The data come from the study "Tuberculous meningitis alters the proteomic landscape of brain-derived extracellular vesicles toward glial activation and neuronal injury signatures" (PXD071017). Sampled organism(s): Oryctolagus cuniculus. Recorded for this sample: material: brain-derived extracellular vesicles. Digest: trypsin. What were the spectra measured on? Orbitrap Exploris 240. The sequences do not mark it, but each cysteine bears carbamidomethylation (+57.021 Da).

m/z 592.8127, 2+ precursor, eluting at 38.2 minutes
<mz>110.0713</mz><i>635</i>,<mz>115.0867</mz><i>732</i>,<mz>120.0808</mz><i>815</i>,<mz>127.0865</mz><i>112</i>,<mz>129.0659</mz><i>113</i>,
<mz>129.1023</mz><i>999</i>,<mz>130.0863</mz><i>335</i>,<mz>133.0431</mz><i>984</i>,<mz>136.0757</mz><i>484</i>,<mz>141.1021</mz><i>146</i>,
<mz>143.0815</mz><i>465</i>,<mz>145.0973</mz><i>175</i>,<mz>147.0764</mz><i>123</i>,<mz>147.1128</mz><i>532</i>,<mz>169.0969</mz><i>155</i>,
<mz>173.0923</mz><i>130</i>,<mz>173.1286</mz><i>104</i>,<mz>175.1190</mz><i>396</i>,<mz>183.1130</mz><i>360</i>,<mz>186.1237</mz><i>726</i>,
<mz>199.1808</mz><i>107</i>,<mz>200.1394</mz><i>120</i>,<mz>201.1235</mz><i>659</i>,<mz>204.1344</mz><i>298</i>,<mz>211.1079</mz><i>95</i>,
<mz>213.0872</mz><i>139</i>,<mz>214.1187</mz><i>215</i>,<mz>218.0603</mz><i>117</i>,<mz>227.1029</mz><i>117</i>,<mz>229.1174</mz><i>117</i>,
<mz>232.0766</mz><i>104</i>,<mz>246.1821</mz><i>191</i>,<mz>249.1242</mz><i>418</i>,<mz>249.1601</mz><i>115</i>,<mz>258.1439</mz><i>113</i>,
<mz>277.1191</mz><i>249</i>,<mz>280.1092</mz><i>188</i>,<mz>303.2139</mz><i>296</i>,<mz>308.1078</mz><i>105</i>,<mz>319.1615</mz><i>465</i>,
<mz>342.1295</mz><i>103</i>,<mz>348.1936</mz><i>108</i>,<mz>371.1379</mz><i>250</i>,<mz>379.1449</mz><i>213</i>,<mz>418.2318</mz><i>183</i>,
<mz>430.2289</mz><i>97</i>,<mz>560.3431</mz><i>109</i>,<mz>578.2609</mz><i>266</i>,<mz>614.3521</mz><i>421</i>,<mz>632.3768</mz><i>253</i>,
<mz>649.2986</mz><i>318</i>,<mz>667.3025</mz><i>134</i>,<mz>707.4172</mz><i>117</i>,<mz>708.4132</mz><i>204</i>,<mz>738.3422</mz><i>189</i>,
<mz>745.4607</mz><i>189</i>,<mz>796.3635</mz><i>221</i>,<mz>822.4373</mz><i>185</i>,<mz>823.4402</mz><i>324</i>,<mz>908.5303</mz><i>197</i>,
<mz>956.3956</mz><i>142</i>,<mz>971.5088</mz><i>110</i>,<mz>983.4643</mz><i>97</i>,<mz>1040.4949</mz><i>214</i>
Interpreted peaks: 120.0808 imm. F, 136.0757 imm. Y, 175.1190 y1, 249.1242 a2, 277.1191 b2, 303.2139 y2, 614.3521 y5-H2O, 632.3768 y5, 745.4607 y6, 908.5303 y7
Plausible peptides:
* FEYIITDKR | fairly confident, 90%
Modified residues: none | Mass error: -10.9 ppm | Observed mass: 1183.611 Da